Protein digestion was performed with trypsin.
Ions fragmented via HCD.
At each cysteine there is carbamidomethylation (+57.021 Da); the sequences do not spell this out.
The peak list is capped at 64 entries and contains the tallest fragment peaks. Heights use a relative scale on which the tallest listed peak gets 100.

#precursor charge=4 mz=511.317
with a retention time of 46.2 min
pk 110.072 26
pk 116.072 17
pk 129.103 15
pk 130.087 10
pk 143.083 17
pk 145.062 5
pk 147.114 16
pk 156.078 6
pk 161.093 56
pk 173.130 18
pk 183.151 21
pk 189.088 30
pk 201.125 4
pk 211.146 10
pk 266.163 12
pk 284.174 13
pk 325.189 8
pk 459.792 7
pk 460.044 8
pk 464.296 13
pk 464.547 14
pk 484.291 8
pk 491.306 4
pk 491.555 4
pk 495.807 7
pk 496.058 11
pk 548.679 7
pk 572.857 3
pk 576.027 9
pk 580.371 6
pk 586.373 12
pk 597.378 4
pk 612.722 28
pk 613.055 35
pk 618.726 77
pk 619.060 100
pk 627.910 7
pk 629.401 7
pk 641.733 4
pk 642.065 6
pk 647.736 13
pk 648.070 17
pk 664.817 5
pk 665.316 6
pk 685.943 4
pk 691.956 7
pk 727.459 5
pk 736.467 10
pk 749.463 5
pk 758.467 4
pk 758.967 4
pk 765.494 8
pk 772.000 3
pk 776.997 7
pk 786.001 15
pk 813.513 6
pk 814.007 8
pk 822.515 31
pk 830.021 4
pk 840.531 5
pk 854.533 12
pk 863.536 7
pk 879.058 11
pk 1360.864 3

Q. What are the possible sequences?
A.
#1 TSPLNFKKRLFLLTVHK	99%

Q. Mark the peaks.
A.
110.07: immonium H
129.10: y1-H2O
130.09: y1-NH3
147.11: y1
161.09: a2
173.13: int TV-CO
183.15: int PL-CO
189.09: b2
201.13: int TV
211.15: int PL
266.16: y2-H2O
284.17: y2
325.19: int PLN
464.30: y15 4+
464.55: y15 4+ 13C
484.29: y4
548.68: y13 3+
586.37: y14 3+
597.38: y5
618.73: y15 3+
619.06: y15 3+ 13C
627.91: y10 2+
647.74: y16 3+
648.07: y16 3+ 13C
691.96: y11 2+
765.49: y12 2+
813.51: y13-H2O 2+
814.01: y13-NH3 2+
822.52: y13 2+
879.06: y14 2+